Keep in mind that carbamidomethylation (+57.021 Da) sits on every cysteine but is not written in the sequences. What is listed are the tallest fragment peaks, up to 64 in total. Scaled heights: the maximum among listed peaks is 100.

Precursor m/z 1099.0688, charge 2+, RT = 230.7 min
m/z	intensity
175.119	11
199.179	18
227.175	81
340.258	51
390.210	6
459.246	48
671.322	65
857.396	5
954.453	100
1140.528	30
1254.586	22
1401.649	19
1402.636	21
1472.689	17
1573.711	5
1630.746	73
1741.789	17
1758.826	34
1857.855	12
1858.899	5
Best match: LLIVQGTAFNWPWPDHFR
ID confidence: very strong, 99%
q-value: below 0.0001; Organism: Pseudomonas putida; Order taken from the database: P14-D15, H16-F17
Fragment annotation: y1 at 175.12, a2 at 199.18, b2 at 227.18, b3 at 340.26, y3 at 459.25, y5 at 671.32, y6 at 857.40, y7 at 954.45, y8 at 1140.53, y9 at 1254.59, y10 at 1401.65, y11 at 1472.69, y12 at 1573.71, y13 at 1630.75, y14-NH3 at 1741.79, y14 at 1758.83, y15 at 1857.86, b16-NH3 at 1858.90

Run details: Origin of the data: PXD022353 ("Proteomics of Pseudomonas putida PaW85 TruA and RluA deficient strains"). The origin of the sample is Pseudomonas putida KT2440. Experimental condition: strain: PaW85 (KT2440 isogenic); material: whole cells; genotype: wild type; medium: M9 glucose + casamino acids; time: mid-log phase. The digesting enzyme was trypsin. The mass spectrometer used for acquisition was LTQ Orbitrap XL.